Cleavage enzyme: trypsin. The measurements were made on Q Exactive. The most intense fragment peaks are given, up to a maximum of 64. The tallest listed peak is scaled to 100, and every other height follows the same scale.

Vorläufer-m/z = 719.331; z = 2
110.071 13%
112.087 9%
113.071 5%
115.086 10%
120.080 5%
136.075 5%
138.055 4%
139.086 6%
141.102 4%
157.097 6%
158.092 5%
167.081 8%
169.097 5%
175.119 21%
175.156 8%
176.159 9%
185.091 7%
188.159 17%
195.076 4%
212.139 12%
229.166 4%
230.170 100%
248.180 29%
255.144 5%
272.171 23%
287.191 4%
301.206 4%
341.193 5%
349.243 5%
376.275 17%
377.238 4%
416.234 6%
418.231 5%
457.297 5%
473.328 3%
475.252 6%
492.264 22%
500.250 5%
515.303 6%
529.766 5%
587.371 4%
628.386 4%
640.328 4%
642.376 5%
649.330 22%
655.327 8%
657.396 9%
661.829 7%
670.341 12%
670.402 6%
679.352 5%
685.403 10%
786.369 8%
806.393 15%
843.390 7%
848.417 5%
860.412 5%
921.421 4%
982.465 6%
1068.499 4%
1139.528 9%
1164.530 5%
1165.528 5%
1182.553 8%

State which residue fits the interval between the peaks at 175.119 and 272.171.
That is a gap of 97.052, so it matches proline (P) (residue mass 97.053).

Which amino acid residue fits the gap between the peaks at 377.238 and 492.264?
The separation is 115.026, consistent with aspartate (D) at residue mass 115.027.

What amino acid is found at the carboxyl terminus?
Residue: arginine (R).

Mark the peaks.
y1 175.119; y2 272.171; b1 377.238; b2 492.264; b3 655.327; b4 786.369; b5 843.390; b6²⁺ 500.250; y1-NH3 158.092; y2-NH3 255.144; y3-H3PO4 341.193; y7-H3PO4 848.417; b6-NH3 982.465; a1 349.243; parent-H3PO4²⁺ 670.341; immonium R-NH3 112.087; immonium F 120.080; immonium Y 136.075; tag ion 230.170

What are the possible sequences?
- (+229.16)-FDYMGRS(+79.97)PR	very strong, 99%

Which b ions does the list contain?
b1, b2, b3, b4, b5 and b6.

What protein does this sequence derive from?
SLIT-ROBO Rho GTPase-activating protein 3 (SRGAP3, O43295), residues 753 to 761.

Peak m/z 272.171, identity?
That's y2 at m/z 272.171, in other words the last 2 residues (PR), charge 1+.